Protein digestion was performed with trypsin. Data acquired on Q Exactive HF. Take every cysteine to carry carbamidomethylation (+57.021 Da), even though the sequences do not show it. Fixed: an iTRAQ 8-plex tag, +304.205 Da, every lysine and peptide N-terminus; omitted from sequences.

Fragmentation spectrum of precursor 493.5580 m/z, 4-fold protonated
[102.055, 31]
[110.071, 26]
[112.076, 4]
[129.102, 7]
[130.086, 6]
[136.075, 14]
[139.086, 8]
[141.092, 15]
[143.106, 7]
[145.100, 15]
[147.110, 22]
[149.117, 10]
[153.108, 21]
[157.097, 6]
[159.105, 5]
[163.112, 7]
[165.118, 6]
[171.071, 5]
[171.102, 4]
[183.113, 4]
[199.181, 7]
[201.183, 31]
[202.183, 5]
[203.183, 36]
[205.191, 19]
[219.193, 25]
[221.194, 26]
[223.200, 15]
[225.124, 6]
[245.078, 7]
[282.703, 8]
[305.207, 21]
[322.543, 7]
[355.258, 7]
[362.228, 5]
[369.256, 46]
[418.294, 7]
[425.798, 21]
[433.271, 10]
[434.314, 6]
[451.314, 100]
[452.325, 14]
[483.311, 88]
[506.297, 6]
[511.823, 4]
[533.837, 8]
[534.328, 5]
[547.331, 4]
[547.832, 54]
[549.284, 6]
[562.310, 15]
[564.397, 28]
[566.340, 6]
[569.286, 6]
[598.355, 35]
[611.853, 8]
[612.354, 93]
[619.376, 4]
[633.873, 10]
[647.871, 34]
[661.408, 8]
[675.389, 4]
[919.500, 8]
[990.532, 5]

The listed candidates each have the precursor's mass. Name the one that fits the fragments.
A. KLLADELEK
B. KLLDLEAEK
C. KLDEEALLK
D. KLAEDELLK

KLDEEALLK, listed as C. Number of matched b and y ions: 3 for A, 3 for B, 9 for C and 6 for D.

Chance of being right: 0.99
Peak labels: {"y1 +K": 451.314, "y2 +L": 564.397, "y2++": 282.703, "b1++ +K": 369.256, "b2++ +L": 425.798, "b3++ +D": 483.311, "b4++ +E": 547.832, "b5++ +E": 612.354, "b6++ +A": 647.871, "immonium E": 102.055}